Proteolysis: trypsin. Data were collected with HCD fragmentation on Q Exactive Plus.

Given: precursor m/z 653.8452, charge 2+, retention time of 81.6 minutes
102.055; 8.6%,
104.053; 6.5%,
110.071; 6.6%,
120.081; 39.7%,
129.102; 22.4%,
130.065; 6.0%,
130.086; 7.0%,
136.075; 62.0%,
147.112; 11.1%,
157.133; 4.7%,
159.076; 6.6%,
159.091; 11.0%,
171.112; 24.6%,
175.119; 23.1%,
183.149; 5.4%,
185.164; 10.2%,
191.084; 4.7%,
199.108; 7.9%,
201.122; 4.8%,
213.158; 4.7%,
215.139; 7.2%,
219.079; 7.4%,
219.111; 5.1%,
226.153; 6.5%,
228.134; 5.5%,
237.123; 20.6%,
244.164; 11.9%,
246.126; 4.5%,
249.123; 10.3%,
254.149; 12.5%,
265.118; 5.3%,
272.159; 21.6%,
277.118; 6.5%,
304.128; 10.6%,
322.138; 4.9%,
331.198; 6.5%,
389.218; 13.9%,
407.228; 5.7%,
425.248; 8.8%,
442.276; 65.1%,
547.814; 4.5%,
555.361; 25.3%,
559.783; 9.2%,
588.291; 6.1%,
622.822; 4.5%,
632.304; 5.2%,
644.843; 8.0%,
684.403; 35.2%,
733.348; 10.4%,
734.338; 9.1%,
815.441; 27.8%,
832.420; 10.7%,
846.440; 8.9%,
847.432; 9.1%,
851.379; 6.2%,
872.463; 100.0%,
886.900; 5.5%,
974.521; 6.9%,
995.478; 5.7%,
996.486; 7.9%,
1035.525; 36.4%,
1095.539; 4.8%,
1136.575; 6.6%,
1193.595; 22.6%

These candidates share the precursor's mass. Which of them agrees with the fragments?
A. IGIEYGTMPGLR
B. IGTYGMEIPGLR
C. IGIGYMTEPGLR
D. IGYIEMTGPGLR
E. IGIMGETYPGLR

The answer is B. Matched ions (b and y): 5 for A, 11 for B, 5 for C, 5 for D and 5 for E.

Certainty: 99%
Ion assignments: y1 at 175.119; y4 at 442.276; y5 at 555.361; y6 at 684.403; y7 at 815.441; y8 at 872.463; y9 at 1035.525; y10 at 1136.575; y11 at 1193.595; b2 at 171.112; b3 at 272.159; y4-NH3 at 425.248; y10-H2O 2+ at 559.783; y11-H2O 2+ at 588.291; b3-H2O at 254.149; a3 at 244.164; precursor-H2O 2+ at 644.843; int GT at 159.076; int TY-CO at 237.123; int TY at 265.118; int GTY-H2O at 304.128; int GTY at 322.138; Imm-E at 102.055; Imm-M at 104.053; Imm-Y at 136.075